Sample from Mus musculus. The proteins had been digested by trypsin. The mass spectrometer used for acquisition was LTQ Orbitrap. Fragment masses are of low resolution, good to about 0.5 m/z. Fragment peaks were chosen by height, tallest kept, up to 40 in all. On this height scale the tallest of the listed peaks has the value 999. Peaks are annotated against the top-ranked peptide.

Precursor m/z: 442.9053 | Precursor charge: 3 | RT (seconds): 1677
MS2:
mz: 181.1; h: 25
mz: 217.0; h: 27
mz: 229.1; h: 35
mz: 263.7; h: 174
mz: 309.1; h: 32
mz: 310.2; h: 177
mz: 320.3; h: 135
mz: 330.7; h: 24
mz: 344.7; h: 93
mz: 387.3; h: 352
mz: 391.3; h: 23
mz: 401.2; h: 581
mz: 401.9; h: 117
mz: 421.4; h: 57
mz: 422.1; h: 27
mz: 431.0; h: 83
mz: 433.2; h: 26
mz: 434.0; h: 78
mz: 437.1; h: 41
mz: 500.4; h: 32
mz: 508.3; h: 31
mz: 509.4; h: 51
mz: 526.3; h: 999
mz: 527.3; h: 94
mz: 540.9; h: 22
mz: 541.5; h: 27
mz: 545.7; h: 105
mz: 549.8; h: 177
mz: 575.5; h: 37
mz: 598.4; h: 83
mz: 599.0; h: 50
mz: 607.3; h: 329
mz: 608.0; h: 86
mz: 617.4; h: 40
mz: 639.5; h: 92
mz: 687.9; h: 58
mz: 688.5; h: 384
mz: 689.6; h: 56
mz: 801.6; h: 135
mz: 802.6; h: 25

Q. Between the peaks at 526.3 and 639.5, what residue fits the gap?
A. It works out to 113.2, which fits leucine or isoleucine (L/I) (residue mass 113.1).

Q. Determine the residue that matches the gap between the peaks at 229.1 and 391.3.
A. Difference 162.2, in line with arginine (R) with a heavy SILAC label (residue mass 162.1).

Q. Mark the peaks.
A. [(526.3, "y4"), (401.2, "b7^2"), (688.5, "b6"), (607.3, "y10^2"), (310.2, "y2"), (549.8, "y9^2"), (263.7, "y4^2"), (801.6, "b7"), (320.3, "y5^2"), (527.3, "y4 13C"), (344.7, "b6^2"), (639.5, "y5"), (598.4, "y10-H2O^2"), (689.6, "b6 13C"), (617.4, "b5"), (229.1, "b2"), (500.4, "b9-H2O^2"), (508.3, "y4-H2O"), (181.1, "y1"), (802.6, "b7 13C"), (391.3, "b3"), (540.9, "y9-H2O^2")]

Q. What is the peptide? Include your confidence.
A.
1. IDR[Label:13C(6)]PEAISEER[Label:13C(6)]	99%